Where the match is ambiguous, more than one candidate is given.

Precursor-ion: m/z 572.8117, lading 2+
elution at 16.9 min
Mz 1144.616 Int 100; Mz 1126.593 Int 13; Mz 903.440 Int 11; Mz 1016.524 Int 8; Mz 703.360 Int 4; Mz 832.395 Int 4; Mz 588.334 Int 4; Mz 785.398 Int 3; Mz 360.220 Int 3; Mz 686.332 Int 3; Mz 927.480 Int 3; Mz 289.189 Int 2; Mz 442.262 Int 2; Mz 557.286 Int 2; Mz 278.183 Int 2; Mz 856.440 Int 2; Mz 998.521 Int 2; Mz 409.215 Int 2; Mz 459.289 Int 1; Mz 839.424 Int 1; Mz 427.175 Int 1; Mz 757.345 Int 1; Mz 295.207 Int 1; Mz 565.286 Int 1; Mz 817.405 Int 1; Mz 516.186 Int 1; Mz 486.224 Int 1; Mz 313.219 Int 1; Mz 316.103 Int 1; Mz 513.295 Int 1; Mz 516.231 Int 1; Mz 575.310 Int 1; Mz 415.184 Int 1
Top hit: KLAEDQ[Deamidated]VAAAK - 99%
PTMs: deamidation on Q6; Error: -4.1 ppm; Order not fixed by the main ion series: none
Assignments: 1144.616: p; 903.440: y9; 1016.524: y10; 703.360: y7; 832.395: y8; 588.334: y6; 785.398: b7; 360.220: y4; 686.332: b6; 927.480: b9; 289.189: y3; 442.262: b4; 557.286: b5; 856.440: b8; 998.521: b10; 459.289: y5; 839.424: b8-NH3; 313.219: b3; 415.184: internal DQ[Deamidated]VA

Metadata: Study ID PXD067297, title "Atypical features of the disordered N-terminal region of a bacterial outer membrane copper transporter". This sample is of Caulobacter vibrioides NA1000 origin. Proteins were subjected to digestion with trypsin. Acquired on timsTOF Pro.